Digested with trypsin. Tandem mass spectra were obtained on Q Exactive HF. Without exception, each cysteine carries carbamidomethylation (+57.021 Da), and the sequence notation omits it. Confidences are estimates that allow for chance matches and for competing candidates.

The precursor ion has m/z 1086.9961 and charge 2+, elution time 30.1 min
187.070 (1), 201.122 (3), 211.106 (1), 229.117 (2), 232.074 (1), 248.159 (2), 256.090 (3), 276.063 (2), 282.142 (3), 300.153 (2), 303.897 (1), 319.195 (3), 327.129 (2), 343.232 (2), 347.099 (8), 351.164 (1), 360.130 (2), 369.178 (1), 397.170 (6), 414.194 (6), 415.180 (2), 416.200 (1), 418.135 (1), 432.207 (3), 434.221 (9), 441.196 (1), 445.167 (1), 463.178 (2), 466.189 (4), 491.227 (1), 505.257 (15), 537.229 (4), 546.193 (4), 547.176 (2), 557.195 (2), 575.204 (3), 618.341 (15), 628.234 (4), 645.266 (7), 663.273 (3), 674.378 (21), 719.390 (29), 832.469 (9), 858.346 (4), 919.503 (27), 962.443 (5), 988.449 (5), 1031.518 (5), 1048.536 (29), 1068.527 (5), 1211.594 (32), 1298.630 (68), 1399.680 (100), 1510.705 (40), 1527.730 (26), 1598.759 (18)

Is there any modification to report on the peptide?
None.

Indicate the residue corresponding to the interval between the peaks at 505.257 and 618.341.
It works out to 113.084, which fits leucine or isoleucine (L/I) (residue mass 113.084).

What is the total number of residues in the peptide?
Residue count: 20.

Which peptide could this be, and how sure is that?
EVADCAQTSYESLTLADATK (0.99)

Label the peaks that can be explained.
187.070 -> AD internal; 201.122 -> a2+; 211.106 -> b2-H2O+; 229.117 -> b2+; 232.074 -> CA internal; 248.159 -> y2+; 276.063 -> DC internal; 282.142 -> b3-H2O+; 300.153 -> b3+; 319.195 -> y3+; 347.099 -> ADC internal; 360.130 -> CAQ internal; 397.170 -> b4-H2O+; 415.180 -> b4+; 418.135 -> ADCA internal; 434.221 -> y4+; 505.257 -> y5+; 557.195 -> b5-H2O+; 575.204 -> b5+; 618.341 -> y6+; 628.234 -> b6-H2O+; 719.390 -> y7+; 832.469 -> y8+; 919.503 -> y9+; 1031.518 -> y10-NH3+; 1048.536 -> y10+; 1211.594 -> y11+; 1298.630 -> y12+; 1399.680 -> y13+; 1510.705 -> y14-NH3+; 1527.730 -> y14+; 1598.759 -> y15+

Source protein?
CSN8/PSMD8/EIF3K domain-containing protein (PPAR00522_LOCUS17846, A0A6U0XYY1, Polytomella parva), residues 187 to 206.